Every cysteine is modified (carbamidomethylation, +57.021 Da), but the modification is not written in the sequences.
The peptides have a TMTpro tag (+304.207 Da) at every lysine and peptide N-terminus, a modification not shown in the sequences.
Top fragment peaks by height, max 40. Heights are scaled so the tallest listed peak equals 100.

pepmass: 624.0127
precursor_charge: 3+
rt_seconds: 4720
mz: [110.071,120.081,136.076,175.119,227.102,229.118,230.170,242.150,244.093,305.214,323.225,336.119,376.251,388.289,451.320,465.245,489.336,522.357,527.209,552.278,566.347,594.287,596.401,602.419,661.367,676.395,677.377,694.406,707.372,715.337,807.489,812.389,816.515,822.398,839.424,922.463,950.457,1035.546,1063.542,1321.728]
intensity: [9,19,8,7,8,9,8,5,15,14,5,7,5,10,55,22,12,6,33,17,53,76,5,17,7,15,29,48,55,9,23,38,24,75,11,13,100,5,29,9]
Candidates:
* CELDQLLQDK (prob. 0.99)
PTMs: only the fixed ones | Formula: C68[13C]14H138N16[15N]4O26S | Monoisotopic mass: 1869.0163 Da | Mass error: -0.0 ppm | Matched intensity: 70% | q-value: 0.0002 | Protein: RNA helicase (Dhx57, A0A0G2JZH9) | Position in protein: 1449-1458 | Organism: Rattus norvegicus | Residues the ladder does not order: none
Fragment annotation: 229.118 int. LD, 242.150 int. QL, 244.093 int. DQ, 305.214 whole tag, 451.320 y1, 465.245 b1, 566.347 y2, 594.287 b2, 676.395 y3-H2O, 677.377 y3-NH3, 694.406 y3, 707.372 b3, 807.489 y4, 822.398 b4, 922.463 a5, 950.457 b5, 1035.546 a6, 1063.542 b6

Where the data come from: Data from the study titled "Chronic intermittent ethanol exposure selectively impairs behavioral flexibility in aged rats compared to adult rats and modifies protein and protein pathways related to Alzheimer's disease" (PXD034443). Origin (species): Rattus norvegicus. Hippocampus homogenized in 8 M urea/HEPES by sonication, reduced with TCEP, alkylated with iodoacetamide, trypsin digested; TMTpro labelled, fractionated, phosphopeptides enriched for phospho runs; analysed on Q Exactive HF. The sample: material: hippocampus; time: young adult (8 weeks old at start); tmt mix: ethanol gavage and water gavage rats; fraction: 22. Digestion: trypsin. The spectra were recorded on Q Exactive HF.